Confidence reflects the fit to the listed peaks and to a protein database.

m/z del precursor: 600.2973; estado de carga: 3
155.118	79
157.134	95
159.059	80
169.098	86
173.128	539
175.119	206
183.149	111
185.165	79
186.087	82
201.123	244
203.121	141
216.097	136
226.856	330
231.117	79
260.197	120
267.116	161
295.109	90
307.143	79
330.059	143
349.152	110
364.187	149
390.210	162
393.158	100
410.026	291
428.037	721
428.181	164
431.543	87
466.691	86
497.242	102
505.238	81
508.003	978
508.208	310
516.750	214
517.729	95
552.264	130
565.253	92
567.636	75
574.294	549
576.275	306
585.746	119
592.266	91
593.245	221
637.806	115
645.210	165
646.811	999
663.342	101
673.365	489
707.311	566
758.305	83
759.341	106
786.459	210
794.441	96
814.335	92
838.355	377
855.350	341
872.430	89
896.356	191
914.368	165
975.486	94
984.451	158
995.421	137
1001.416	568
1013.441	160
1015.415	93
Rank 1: MQAHSEETVIVGDNLR (fairly confident, 90%)
Modifications: none
Calculated monoisotopic mass: 1797.8679 Da
Mass error: +1.2 ppm
Matched intensity: 14%
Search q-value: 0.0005
Organism: Escherichia coli
Stretches of unproven order: M1-T8, G12-L15
Fragment assignments:
  574.294 y5
  673.365 y6
  175.119 y1
  896.356 b8-H2O
  914.368 b8
  1013.441 b9
  995.421 b9-H2O

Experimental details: Material from Escherichia coli was analysed. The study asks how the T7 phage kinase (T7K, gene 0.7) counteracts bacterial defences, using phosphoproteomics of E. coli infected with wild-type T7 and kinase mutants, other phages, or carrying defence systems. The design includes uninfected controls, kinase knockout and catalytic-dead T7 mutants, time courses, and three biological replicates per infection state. Sample conditions: material: cells. Protease: trypsin. Note that fragmentation was by HCD.